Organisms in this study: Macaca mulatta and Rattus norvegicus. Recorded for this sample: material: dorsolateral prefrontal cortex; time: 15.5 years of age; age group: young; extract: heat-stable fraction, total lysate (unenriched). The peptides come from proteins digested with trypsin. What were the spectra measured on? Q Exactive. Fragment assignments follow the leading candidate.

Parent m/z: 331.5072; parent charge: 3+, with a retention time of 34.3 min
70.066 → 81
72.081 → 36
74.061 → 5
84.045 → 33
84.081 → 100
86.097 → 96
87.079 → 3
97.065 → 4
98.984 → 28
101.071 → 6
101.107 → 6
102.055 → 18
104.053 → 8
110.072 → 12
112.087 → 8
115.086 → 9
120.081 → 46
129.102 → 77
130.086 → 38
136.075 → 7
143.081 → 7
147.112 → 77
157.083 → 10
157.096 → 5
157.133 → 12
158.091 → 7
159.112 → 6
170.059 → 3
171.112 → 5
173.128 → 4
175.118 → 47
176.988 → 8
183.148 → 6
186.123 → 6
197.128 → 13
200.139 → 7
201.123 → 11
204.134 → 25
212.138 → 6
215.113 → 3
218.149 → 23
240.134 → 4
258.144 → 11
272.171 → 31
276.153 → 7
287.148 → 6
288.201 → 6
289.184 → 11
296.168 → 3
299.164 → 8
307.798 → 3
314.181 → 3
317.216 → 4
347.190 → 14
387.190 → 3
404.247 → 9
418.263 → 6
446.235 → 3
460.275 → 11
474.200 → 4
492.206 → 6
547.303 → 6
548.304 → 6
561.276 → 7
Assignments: 147.112 = y1+ | 74.061 = y1++ | 204.134 = y2+ | 317.216 = y3+ | 159.112 = y3++ | 404.247 = y4+ | 492.206 = b4+ | 129.102 = y1-H2O+ | 130.086 = y1-NH3+ | 186.123 = y2-H2O+ | 212.138 = b2-CH4SO+ | 474.200 = b4-H2O+ | 101.107 = a1+ | 240.134 = internal SLG-H2O | 258.144 = internal SLG | 70.066 = P immonium | 84.045 = E-H2O immonium | 84.081 = K-NH3 immonium | 86.097 = L/I immonium | 102.055 = E immonium | 104.053 = M immonium
Peptide candidates:
1. KM(ox)ESPSLGK, 95%
Elemental formula: C41H73N11O15S
Theoretical neutral mass: 991.5008 Da
Share of listed intensity explained: 57%
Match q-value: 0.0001
From protein: G protein-regulated inducer of neurite outgrowth 1 (GPRIN1, H9FPJ5)
Location: 702-710
Species: Macaca mulatta
Residues the ladder does not order: K1-S4